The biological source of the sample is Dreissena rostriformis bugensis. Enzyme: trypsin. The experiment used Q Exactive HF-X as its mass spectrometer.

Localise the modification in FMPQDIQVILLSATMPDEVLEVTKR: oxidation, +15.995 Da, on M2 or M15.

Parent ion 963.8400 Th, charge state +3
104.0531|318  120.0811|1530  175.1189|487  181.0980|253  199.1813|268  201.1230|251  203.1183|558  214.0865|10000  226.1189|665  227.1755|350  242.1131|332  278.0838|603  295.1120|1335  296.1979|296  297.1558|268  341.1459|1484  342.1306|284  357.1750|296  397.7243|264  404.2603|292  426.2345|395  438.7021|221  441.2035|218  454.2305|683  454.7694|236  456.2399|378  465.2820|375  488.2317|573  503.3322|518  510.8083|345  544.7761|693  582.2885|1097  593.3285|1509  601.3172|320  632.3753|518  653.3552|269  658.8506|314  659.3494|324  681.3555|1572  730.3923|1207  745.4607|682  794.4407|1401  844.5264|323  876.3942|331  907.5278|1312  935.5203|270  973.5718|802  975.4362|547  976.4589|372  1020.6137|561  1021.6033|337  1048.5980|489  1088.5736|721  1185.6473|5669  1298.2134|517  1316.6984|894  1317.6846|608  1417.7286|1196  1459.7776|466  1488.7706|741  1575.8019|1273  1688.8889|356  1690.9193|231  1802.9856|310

Putting the modification on M2 matches b2 at 295.1120, y12 at 1417.7286 and y14 at 1575.8019; putting it on M15 does not. Site = M2; peptide = FM[+15.9949]PQDIQVILLSATMPDEVLEVTKR.

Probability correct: 99%
Fragment annotation:
m/z 175.12: y1
m/z 404.26: y3
m/z 503.33: y4
m/z 632.38: y5
m/z 745.46: y6
m/z 844.53: y7
m/z 973.57: y8
m/z 1185.65: y10
m/z 593.33: y10²⁺
m/z 1316.70: y11
m/z 658.85: y11²⁺
m/z 1417.73: y12
m/z 1488.77: y13
m/z 1575.80: y14
m/z 1688.89: y15
m/z 1298.21: y23²⁺
m/z 295.11: b2
m/z 876.39: b7
m/z 341.15: internal PQD
m/z 342.13: internal PDE
m/z 357.18: internal QDI
m/z 454.23: internal PQDI
m/z 582.29: internal PQDIQ
m/z 681.36: internal PQDIQV
m/z 104.05: imm(M)
m/z 120.08: imm(F)
m/z 659.35: y11²⁺ M+1